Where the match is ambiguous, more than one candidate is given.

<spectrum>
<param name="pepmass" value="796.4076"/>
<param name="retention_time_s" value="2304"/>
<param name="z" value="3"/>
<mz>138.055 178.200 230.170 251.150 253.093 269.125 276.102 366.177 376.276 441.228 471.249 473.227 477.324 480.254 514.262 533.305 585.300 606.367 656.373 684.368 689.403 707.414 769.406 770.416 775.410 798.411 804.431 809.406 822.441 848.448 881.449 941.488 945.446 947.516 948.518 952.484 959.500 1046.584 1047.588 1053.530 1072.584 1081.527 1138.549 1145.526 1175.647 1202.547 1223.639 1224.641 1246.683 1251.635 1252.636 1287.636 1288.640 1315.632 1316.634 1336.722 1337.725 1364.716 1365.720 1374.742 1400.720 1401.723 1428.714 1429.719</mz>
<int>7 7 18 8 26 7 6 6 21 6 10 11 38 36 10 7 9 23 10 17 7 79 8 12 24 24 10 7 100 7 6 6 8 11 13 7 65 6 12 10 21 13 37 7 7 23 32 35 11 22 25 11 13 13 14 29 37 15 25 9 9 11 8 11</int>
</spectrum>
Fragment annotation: 230.170: whole tag; 251.150: internal-IH; 253.093: internal-HD; 269.125: b2-NH3; 366.177: internal-IHD; 376.276: y1; 471.249: y6-H2O(2+); 473.227: b8(2+); 477.324: y2; 480.254: y6(2+); 514.262: b4; 585.300: b5; 606.367: y3; 656.373: a6; 684.368: b6; 689.403: y4-H2O; 707.414: y4; 770.416: a7; 798.411: b7; 804.431: y5-H2O; 822.441: y5; 881.449: b8-CH4SO; 941.488: y6-H2O; 945.446: b8; 952.484: b9-CH4SO; 959.500: y6; 1072.584: y7; 1081.527: b10-CH4SO; 1138.549: b11-CH4SO; 1145.526: b10; 1202.547: b11; 1251.635: b12-CH4SO; 1252.636: b12-CH4SO M+1; 1287.636: a12; 1288.640: a12 M+1; 1315.632: b12; 1316.634: b12 M+1; 1364.716: b13-CH4SO; 1400.720: a13; 1401.723: a13 M+1; 1428.714: b13; 1429.719: b13 M+1
Candidate sequences:
1) ERVEAVNM[Oxidation]AEGIIHDTETK[TMT6plex] - 99%
Mods: oxidation on M8 and a TMT 6/10/11-plex tag on K19
Molecular formula: C97[13C]4H168N27[15N]O36S
Share of listed intensity explained: 72%
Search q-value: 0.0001
Source protein: Stress-70 protein, mitochondrial (Hspa9, P38647)
Organism: Mus musculus
Stretches of unproven order: E1-E4, A9-E10

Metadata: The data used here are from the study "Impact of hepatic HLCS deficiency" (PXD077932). The sample under study is from Mus musculus. Conditions of this sample: run type: fraction series; material: liver; genotype: Hlcs floxed; time: 24 h fasted; tmt mix: eGFP-injected control and iCre-injected Hlcs liver knockout; fraction: 2. The digesting enzyme was trypsin. Fragmentation by HCD; spectra measured on Orbitrap Fusion Lumos.